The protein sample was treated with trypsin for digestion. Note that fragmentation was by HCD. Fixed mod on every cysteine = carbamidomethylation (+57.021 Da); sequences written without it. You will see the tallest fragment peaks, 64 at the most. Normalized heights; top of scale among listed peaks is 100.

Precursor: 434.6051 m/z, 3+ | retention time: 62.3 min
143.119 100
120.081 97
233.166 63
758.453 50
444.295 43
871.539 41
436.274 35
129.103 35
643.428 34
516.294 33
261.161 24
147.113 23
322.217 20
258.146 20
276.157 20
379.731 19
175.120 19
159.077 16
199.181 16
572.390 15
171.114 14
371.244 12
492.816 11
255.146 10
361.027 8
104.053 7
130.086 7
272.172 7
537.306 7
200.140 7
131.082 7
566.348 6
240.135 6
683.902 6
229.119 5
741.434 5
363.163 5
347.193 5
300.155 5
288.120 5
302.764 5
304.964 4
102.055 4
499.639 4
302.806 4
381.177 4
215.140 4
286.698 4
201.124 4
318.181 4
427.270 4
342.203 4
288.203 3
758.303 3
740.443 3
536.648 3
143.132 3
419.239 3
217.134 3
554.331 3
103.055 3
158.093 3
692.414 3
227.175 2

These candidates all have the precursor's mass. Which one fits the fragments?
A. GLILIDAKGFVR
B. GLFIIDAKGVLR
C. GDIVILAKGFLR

GLFIIDAKGVLR, choice B. Matched b and y ions: 3 for A, 15 for B and 2 for C.

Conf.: confident, 99%
Annotated peaks: 120.081 imm. F | 143.119 a2 | 158.093 y1-NH3 | 171.114 b2 | 175.120 y1 | 199.181 internal II-CO | 200.140 internal AK | 201.124 internal ID-CO | 227.175 internal II | 229.119 internal ID | 233.166 internal LF-CO | 261.161 internal LF | 286.698 y5^2+ | 288.203 y2 | 300.155 internal IDA | 318.181 b3 | 322.217 y6^2+ | 342.203 internal IID | 379.731 y7^2+ | 427.270 y4-NH3 | 436.274 y8^2+ | 444.295 y4 | 492.816 y9^2+ | 566.348 y10^2+ | 572.390 y5 | 643.428 y6 | 740.443 y7-H2O | 741.434 y7-NH3 | 758.453 y7 | 871.539 y8